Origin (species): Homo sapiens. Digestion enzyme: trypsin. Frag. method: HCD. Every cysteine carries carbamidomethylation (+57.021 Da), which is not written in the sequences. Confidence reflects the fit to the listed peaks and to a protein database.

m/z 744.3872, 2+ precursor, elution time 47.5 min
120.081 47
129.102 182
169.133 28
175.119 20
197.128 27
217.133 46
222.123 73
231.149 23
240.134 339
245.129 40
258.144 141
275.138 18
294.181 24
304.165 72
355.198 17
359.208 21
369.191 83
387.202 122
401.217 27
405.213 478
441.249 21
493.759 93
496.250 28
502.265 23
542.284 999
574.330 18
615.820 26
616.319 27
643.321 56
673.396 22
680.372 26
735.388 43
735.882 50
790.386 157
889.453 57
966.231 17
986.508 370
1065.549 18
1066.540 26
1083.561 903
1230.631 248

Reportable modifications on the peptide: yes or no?
No, none to report.

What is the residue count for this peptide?
Peptide length = 12 residues.

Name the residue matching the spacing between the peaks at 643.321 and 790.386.
A difference of 147.065 is observed; it matches phenylalanine (F), residue mass 147.068.

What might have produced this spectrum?
1. EKFPPVFFSSFR (prob. 0.99)

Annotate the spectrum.
| m/z | ion |
|---|---|
| 120.08 | immonium F |
| 169.13 | internal PV-CO |
| 175.12 | y1 |
| 197.13 | internal PV |
| 217.13 | internal FP-CO |
| 240.13 | b2-H2O |
| 245.13 | internal FP |
| 258.14 | b2 |
| 294.18 | internal PPV |
| 387.20 | b3-H2O |
| 405.21 | b3 |
| 441.25 | internal FPPV |
| 493.76 | y8²⁺ |
| 496.25 | y4 |
| 502.27 | b4 |
| 542.28 | y9²⁺ |
| 615.82 | y10²⁺ |
| 616.32 | y10²⁺ M+1 |
| 643.32 | y5 |
| 680.37 | b6-H2O |
| 735.39 | p-H2O²⁺ |
| 790.39 | y6 |
| 889.45 | y7 |
| 986.51 | y8 |
| 1065.55 | y9-H2O |
| 1066.54 | y9-NH3 |
| 1083.56 | y9 |
| 1230.63 | y10 |

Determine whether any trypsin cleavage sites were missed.
Yes: after K2 (1 in all).

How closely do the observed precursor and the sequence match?
A theoretical m/z of 744.3877 puts the error at -0.7 ppm.

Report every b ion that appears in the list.
b2, b3 and b4.

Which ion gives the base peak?
The ion y9²⁺ gives the peak at m/z 542.284; it corresponds to the last 9 residues (PPVFFSSFR), charge 2+.